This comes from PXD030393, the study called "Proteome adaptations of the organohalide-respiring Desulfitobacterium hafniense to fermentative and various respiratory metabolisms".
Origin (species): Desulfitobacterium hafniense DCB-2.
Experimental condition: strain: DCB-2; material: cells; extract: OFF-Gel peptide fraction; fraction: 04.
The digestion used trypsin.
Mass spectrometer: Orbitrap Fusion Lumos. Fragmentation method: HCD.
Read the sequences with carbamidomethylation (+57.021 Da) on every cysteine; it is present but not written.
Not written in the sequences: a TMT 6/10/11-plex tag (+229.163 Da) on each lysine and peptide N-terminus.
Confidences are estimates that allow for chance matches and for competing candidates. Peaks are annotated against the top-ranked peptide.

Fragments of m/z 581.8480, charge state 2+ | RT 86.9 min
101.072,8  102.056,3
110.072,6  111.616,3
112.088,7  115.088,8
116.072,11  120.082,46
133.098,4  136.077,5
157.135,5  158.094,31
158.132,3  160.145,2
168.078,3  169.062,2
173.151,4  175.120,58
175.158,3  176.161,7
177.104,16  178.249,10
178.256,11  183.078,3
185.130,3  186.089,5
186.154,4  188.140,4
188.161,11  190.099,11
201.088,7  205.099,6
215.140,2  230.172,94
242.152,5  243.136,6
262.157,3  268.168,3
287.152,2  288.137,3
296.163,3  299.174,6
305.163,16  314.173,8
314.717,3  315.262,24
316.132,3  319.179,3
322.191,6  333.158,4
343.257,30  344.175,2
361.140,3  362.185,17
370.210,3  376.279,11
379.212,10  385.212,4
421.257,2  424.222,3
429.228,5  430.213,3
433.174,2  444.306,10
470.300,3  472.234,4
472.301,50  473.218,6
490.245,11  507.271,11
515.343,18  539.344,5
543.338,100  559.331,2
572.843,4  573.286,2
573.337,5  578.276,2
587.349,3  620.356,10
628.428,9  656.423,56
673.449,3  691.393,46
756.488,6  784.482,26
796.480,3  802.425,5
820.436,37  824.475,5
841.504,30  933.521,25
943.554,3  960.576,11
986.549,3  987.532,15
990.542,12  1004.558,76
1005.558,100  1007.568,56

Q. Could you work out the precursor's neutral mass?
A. Using (m/z − 1.00728) × 2, the mass is 1161.681 Da.

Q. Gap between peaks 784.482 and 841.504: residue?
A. Peak-to-peak difference 57.022; matches glycine (G), residue mass 57.021.

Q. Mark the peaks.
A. Imm-Q at 101.072; Imm-E at 102.056; Imm-R-NH3 at 112.088; Imm-F at 120.082; int. AI-CO at 157.135; y1-NH3 at 158.094; y1 at 175.120; int. GF-CO at 177.104; int. EA-H2O at 183.078; int. AI at 185.130; int. QG at 186.089; int. EA at 201.088; int. GF at 205.099; cleaved tag at 230.172; int. IQ at 242.152; int. EAI-H2O at 296.163; int. IQG at 299.174; y2-NH3 at 305.163; int. EAI at 314.173; a1 at 315.262; y2 at 322.191; int. QGF at 333.158; b1 at 343.257; y3-NH3 at 362.185; int. AIQG at 370.210; y3 at 379.212; a2 at 444.306; b2 at 472.301; y4-NH3 at 490.245; y4 at 507.271; a3 at 515.343; b3 at 543.338; parent-H2O²⁺ at 572.843; parent-NH3²⁺ at 573.337; y5 at 620.356; a4 at 628.428; b4 at 656.423; y6 at 691.393; a5 at 756.488; b5 at 784.482; y7-H2O at 802.425; y7 at 820.436; b6-NH3 at 824.475; b6 at 841.504

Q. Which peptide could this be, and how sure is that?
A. LEAIQGFR 99%

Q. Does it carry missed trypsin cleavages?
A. Missed cleavages: none.